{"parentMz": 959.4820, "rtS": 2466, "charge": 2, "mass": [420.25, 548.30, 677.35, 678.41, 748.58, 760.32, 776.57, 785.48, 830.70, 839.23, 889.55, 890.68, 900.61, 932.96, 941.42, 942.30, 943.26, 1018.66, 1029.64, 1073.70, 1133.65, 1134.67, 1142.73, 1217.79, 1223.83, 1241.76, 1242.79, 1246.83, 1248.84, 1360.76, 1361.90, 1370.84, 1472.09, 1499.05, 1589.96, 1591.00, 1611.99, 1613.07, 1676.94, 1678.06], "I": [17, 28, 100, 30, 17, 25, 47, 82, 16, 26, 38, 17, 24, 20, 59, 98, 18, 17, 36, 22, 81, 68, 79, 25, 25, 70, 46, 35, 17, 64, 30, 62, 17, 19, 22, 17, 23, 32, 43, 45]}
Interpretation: [+57.0215]-IASTQNIDELVEQIC[+57.0215]K
Reliability: fair, 75%
Precursor neutral mass: 1916.949 Da
Fragment assignments:
* 677.35 = y5+
* 785.48 = b7+
* 1133.65 = y9+
* 1142.73 = b10+
* 1241.76 = b11+
* 1134.67 = y9+ 13C
* 1360.76 = y11+
* 1370.84 = b12+
* 776.57 = y6+
* 1242.79 = b11+ 13C
* 1678.06 = y14+ 13C
* 1676.94 = y14+
* 889.55 = y7+
* 1029.64 = b9+
* 1246.83 = y10+
* 678.41 = y5+ 13C
* 1361.90 = y11+ 13C
* 548.30 = y4+
* 839.23 = y14++
* 1223.83 = b11-H2O+
* 900.61 = b8+
* 1611.99 = b14+
* 1589.96 = y13+
* 890.68 = y7+ 13C
* 420.25 = y3+
* 1018.66 = y8+
* 1591.00 = y13+ 13C

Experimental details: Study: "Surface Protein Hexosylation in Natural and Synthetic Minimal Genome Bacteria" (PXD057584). The study covers Mycoplasmoides genitalium G37 and Mycoplasma mycoides subsp. capri str. GM12. Experimental condition: strain: JCVI-Syn3A; material: membrane-enriched cell fraction; genotype: synthetic minimal genome; medium: SP4 medium with 3 mg/mL maltose; time: stationary phase; extract: trypsin/Lys-C digest, C18 cleanup. Proteolysis was carried out with trypsin. The measurements were made on LTQ Orbitrap Velos Pro. Expect fragment mass errors of up to 0.5 m/z.